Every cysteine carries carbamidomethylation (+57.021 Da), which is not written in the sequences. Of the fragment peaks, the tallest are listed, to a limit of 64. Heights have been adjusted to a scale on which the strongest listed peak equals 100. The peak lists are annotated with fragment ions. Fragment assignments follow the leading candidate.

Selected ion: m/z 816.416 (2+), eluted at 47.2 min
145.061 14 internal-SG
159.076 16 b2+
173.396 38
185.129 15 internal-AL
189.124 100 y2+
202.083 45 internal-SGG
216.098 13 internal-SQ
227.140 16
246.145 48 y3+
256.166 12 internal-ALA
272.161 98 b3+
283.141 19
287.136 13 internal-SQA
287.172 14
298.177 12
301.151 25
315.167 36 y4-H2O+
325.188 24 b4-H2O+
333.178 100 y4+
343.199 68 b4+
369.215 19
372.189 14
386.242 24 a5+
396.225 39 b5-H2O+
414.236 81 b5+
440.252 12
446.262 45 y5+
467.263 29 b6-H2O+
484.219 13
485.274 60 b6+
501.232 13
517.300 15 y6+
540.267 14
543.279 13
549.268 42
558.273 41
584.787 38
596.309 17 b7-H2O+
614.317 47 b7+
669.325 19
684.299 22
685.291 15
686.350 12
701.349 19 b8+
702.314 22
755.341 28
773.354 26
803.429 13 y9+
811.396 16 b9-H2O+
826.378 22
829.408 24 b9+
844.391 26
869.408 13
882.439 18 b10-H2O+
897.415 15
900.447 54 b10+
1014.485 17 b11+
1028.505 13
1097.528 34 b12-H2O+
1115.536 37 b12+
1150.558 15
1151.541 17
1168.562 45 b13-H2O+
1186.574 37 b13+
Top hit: SALAAAESQANTALSGGL
Assignment confidence: secure
Mods: none
Backbone bonds with an ion: 15 of 17

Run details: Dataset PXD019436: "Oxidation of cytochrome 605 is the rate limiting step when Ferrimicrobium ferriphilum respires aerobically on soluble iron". Biological source: Ferrimicrobium acidiphilum DSM 19497. Experimental condition: run type: fraction series; strain: DSM 19497; material: cells; fraction: basic reverse phase fraction 01. Proteolysis: trypsin. Mass spectrometer Orbitrap Fusion, fragmentation HCD.